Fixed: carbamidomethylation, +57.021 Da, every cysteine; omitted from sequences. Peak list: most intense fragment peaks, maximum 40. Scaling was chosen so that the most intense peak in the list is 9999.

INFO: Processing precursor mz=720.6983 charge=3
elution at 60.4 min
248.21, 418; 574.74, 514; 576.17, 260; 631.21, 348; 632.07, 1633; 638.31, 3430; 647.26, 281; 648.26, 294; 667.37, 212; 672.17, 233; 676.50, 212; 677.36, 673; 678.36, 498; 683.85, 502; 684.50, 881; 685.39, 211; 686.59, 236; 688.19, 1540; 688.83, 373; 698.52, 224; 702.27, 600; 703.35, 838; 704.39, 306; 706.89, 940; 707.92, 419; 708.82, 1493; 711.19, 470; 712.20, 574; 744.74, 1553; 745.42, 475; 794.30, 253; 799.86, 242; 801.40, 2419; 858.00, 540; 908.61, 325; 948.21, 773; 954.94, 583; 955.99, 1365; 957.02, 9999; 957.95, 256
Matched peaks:
* 574.74 = y11^2+
* 632.07 = y12^2+ +N
* 688.19 = y13^2+ +L
* 744.74 = y14^2+ +L
* 801.40 = y15^2+ +L
* 858.00 = y16^2+ +L
* 908.61 = y17^2+ +T
* 957.02 = y18^2+ +P
* 638.31 = y18^3+
* 248.21 = b2 +CS
Match: CSPTLLLLNGQAACHSAQGR(+6) 90%
Theoretical neutral mass: 2159.0671 Da | Mass error: +2.8 ppm | Matched intensity: 60% | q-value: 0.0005 | From protein: Coatomer subunit epsilon (Cope, O89079)

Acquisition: organism=Mus musculus. Recorded for this sample: strain: TtT/GF; material: cultured cells; silac mix: vehicle (light) and SB431542 TGFβ receptor I inhibitor (heavy); fraction: fraction 19. The sample was digested using trypsin. Measured on LTQ Orbitrap. Expect fragment mass errors of up to 0.5 m/z.